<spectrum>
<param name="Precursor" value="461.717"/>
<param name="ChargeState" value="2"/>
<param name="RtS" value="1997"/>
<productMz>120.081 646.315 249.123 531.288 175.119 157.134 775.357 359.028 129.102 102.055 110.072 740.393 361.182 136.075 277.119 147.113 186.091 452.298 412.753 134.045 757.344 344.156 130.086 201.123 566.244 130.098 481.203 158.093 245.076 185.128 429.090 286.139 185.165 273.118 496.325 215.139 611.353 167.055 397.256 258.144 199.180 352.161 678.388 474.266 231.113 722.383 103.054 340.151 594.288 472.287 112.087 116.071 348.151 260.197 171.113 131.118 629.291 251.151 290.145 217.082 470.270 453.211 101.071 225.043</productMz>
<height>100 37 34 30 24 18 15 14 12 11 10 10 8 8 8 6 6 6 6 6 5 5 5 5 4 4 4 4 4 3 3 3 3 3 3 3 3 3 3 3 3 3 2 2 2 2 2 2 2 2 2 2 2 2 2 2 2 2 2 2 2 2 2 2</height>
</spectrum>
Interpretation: FEDGLADR
Est. probability: 99%
PTMs: none
Share of listed intensity explained: 66%
Bonds covered: 7 of 7
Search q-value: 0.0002
Protein: NADH dehydrogenase [ubiquinone] 1 alpha subcomplex subunit 7 (ND-B14.5A, Q8SYB3)
Neutral mass: 921.419 Da
Order not shown by the fragments: none
Peak assignments: 175.119 (y1+); 290.145 (y2+); 361.182 (y3+); 474.266 (y4+); 531.288 (y5+); 646.315 (y6+); 775.357 (y7+); 277.119 (b2+); 158.093 (y1-NH3+); 273.118 (y2-NH3+); 344.156 (y3-NH3+); 629.291 (y6-NH3+); 757.344 (y7-H2O+); 249.123 (a2+); 157.134 (LA-CO internal); 171.113 (GL internal); 185.128 (LA internal); 217.082 (ED-CO internal); 245.076 (ED internal); 286.139 (DGL internal); 102.055 (Imm-E); 112.087 (Imm-R-NH3); 120.081 (Imm-F)

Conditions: Origin (species): Drosophila melanogaster. For digestion, trypsin was used. Data were collected with HCD fragmentation on Q Exactive.